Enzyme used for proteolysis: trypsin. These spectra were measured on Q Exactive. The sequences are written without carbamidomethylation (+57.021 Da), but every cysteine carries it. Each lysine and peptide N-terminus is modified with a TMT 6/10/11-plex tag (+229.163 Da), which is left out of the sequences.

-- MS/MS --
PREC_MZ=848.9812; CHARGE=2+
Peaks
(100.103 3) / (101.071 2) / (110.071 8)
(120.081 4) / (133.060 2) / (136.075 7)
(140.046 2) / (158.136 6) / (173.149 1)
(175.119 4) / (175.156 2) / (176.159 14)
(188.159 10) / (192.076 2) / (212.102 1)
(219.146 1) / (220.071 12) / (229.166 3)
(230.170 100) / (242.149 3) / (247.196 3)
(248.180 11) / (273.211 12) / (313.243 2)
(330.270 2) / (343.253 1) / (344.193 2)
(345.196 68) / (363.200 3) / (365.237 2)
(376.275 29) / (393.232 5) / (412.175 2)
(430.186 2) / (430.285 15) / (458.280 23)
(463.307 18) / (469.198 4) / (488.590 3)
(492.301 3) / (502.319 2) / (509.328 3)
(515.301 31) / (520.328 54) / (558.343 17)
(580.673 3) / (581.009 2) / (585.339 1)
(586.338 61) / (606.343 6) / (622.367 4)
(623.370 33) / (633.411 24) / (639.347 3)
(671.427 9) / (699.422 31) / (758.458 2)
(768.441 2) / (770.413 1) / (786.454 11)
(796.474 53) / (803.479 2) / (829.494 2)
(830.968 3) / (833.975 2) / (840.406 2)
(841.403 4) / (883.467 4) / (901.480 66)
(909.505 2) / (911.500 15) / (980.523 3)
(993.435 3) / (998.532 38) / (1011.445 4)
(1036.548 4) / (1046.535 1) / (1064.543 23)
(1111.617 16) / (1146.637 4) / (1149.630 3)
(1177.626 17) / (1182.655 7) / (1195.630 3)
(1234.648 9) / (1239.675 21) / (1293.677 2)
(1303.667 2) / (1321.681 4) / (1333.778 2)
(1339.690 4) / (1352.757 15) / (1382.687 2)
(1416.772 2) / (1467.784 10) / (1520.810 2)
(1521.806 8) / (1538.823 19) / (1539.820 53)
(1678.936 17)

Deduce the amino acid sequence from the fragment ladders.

Precursor m/z 848.9812 at 2+ works out to 1695.948 Da neutral mass.

Starting from water plus a proton (19.018), the y series reads from the C-terminus:
y1 376.275: +357.257 = K(+229.16)
y2 463.307: +87.032 = S
y3 520.328: +57.021 = G
y4 633.411: +113.083 = L/I
y5 796.474: +163.063 = Y
y6 911.500: +115.026 = D
y7 998.532: +87.032 = S
y8 1111.617: +113.085 = L/I
y9 1182.655: +71.038 = A
y10 1239.675: +57.020 = G
y11 1352.757: +113.082 = L/I
MH+ exceeds the last y ion by 344.20, corresponding to D with the terminal +229.16

The b series is read from the N-terminus and starts from a proton (1.007):
b1 345.196: +344.189 = D with the terminal +229.16
b2 458.280: +113.084 = L/I
b3 515.301: +57.021 = G
b4 586.338: +71.037 = A
b5 699.422: +113.084 = L/I
b6 786.454: +87.032 = S
b7 901.480: +115.026 = D
b8 1064.543: +163.063 = Y
b9 1177.626: +113.083 = L/I
b10 1234.648: +57.022 = G
b11 1321.681: +87.033 = S
Last b -> MH+ - H2O (whole peptide): 357.26 = K(+229.16)

The assignment is DLGAISDYLGSK, and calculation gives its mass as 1695.945 Da. Caveat: nothing in these steps tells L from I.

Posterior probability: 99%
Peak assignments: 230.17 whole tag | 345.20 b1 | 901.48 b7 | 586.34 b4 | 520.33 y3 | 796.47 y5 | 998.53 y7 | 699.42 b5 | 515.30 b3 | 376.28 y1 | 633.41 y4 | 458.28 b2 | 1064.54 b8 | 1239.68 y10 | 463.31 y2 | 558.34 a4 | 1177.63 b9 | 1111.62 y8 | 430.29 a2 | 1352.76 y11 | 911.50 y6 | 786.45 b6 | 1234.65 b10 | 671.43 a5 | 136.08 immonium Y | 1182.66 y9 | 1321.68 b11 | 1036.55 a8 | 883.47 b7-H2O | 1149.63 a9 | 242.15 int. LGA | 980.52 y7-H2O | 502.32 y3-H2O | 768.44 b6-H2O | 1303.67 b11-H2O | 1293.68 a11 | 758.46 a6 | 1046.54 b8-H2O